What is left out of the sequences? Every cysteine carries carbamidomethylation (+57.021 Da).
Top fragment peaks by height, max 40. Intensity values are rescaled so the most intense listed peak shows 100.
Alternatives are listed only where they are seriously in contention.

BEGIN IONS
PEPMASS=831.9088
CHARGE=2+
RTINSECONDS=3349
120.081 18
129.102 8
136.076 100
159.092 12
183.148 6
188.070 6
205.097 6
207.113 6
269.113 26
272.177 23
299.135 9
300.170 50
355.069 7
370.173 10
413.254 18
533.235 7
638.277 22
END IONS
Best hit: WLIINSPSNPSGGAYS
Confidence: probable
Modifications: none | Chemical formula: C75H111N19O24 | Monoisotopic mass: 1661.8049 Da | Mass error: -1.1 ppm | Cleavages seen: 4 of 15 | Taxon: Caulobacter vibrioides | Neutral mass: 1661.803 Da | Peptide ends: one end was not made by the enzyme
Ion assignments: 269.113 is y2; 638.277 is y7; 300.170 is b2; 413.254 is b3; 272.177 is a2; 299.135 is int. NSP; 370.173 is int. PSGGA; 533.235 is int. PSGGAY; 136.076 is immonium Y; 159.092 is immonium W

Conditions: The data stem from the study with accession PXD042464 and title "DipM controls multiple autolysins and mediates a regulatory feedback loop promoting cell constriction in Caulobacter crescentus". Species sampled: Caulobacter vibrioides. Conditions of this sample: strain: NA1000 derivative; material: cells; extract: anti-FLAG co-immunoprecipitation after formaldehyde crosslinking. Enzyme: trypsin. Peptides were fragmented with HCD and the spectra were recorded on Q Exactive Plus.